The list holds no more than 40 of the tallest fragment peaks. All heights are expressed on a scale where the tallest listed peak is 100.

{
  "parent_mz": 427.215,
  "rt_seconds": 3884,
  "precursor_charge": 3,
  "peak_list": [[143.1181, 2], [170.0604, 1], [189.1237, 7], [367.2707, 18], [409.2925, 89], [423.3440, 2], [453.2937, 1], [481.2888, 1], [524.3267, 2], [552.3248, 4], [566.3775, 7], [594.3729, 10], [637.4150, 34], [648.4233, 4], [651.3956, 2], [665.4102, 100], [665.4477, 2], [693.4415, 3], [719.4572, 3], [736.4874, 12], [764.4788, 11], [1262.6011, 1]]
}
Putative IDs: {"WTANMERIMK": "60%", "something unlisted": "40%"}
Fragment annotation: no assignments

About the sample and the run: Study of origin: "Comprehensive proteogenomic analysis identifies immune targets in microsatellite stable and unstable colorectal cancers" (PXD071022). Origin (species): Homo sapiens. Experimental condition: material: primary tumor tissue (colon); clinical group: colorectal adenocarcinoma; extract: HLA class I peptides (W6/32 immunoprecipitation). No protease was used to prepare these peptides. Analysis was carried out on Orbitrap Ascend.